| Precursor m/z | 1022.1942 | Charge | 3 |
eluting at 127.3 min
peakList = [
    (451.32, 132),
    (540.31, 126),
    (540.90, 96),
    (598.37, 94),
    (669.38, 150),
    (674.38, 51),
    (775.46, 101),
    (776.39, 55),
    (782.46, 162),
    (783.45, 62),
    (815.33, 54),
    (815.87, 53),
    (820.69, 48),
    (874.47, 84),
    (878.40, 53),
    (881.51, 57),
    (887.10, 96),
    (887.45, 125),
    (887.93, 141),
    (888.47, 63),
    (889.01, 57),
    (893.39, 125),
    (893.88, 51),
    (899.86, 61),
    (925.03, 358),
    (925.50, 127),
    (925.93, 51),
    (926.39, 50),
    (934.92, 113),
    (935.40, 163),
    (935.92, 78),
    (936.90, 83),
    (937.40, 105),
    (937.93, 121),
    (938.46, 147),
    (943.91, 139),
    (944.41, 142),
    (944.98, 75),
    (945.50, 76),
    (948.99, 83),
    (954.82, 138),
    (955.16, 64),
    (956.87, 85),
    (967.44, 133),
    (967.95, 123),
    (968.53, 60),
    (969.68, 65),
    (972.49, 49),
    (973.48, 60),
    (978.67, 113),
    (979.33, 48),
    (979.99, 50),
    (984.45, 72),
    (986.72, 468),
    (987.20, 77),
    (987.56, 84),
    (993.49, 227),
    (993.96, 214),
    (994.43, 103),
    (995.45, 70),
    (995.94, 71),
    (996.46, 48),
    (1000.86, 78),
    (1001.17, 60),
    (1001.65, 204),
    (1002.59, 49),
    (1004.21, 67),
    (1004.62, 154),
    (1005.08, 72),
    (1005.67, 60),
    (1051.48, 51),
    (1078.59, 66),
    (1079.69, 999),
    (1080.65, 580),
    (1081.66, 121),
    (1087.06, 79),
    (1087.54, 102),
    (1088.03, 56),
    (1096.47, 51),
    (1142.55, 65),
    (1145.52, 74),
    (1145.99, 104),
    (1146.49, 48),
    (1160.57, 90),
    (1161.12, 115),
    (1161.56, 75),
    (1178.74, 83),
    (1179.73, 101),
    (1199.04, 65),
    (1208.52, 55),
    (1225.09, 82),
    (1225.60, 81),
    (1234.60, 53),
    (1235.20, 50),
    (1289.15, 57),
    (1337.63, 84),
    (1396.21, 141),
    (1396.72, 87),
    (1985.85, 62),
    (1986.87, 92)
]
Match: VDIDDHTDLAIEYEVSAVPTVLAM[Oxidation]K[TMTpro] - 90%
Calculated monoisotopic mass: 3063.5647 Da
Precursor error: -1.3 ppm
Bonds covered: 9 of 24
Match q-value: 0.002
Protein match: Thioredoxin, mitochondrial (TXN2, Q99757)
Neutral mass: 3063.561 Da
Marked peaks: 451.32 y1, 540.31 b5-H2O or y7^2, 598.37 y2, 669.38 y3 or b12^2, 782.46 y4, 783.45 y4 isotope, 815.33 b14^2, 881.51 y5, 893.39 b8-H2O, 934.92 b17-H2O^2, 944.41 b17^2, 993.49 b18^2, 1079.69 y7, 1080.65 y7 isotope, 1178.74 y8, 1208.52 b11, 1225.09 b23-H2O^2, 1337.63 b12, 1985.85 b18, 1986.87 b18 isotope

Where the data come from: The analysed material came from Homo sapiens. Recorded for this sample: strain: Ramos; material: cells; extract: streptavidin enrichment of probe-labelled proteins (protein-directed ABPP); method: TMT multiplex, MS3, Orbitrap; multiplexed conditions: DMSO or competitors FWG-1A, FWG-1B, FWG-2A, FWG-2B (50 µM, 3 h) followed by alkyne probes FWG-3A, FWG-3B, FWG-4A, FWG-4B (10 µM, 1 h); fraction: 06. Proteolysis: trypsin. MS2 fragmentation method: CID. Fragment masses are of low resolution, good to about 0.5 m/z.